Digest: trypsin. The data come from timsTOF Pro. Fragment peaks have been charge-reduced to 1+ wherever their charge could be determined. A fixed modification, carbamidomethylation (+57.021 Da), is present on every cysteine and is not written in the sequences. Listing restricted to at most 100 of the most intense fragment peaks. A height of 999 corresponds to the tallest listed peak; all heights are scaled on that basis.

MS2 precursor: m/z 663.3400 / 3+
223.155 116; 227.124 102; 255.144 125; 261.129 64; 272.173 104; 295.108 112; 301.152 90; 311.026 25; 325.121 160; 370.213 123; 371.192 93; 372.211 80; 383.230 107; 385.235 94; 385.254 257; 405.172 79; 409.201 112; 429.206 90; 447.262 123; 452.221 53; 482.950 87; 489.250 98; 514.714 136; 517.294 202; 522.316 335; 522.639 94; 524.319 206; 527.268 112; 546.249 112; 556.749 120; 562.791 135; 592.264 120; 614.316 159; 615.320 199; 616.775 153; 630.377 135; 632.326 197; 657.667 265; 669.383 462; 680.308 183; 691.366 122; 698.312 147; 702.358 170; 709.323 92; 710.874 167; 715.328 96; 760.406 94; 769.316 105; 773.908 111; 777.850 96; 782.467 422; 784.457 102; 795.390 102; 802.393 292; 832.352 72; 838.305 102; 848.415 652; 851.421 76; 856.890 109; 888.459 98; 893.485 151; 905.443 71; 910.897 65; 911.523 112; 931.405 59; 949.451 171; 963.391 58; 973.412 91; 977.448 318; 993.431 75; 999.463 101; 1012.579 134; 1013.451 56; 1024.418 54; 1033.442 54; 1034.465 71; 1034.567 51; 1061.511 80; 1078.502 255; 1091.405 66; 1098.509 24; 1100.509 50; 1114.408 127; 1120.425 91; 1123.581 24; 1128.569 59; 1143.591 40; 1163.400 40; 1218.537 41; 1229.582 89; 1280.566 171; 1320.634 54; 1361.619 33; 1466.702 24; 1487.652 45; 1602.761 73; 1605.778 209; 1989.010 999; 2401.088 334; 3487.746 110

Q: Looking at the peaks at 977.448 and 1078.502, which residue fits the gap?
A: Peak-to-peak difference 101.054; matches threonine (T), residue mass 101.048.

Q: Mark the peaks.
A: 272.173 is y2 | 385.254 is y3 | 522.316 is y4 | 669.383 is y5 | 782.467 is y6 | 632.326 is b6 | 848.415 is b8 | 977.448 is b9 | 1078.502 is b10 | 1466.702 is b13 | 802.393 is b14 2+ | 255.144 is y2-NH3 | 383.230 is y6-NH3 2+ | 893.485 is y7-NH3 | 447.262 is y7-NH3 2+ | 1123.581 is y9-NH3 | 851.421 is y15-NH3 2+ | 614.316 is b6-H2O | 615.320 is b6-NH3 | 657.667 is precursor-NH3 3+

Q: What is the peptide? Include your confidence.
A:
1. RLSSTSSEETQLFHIPR [confident, 99%]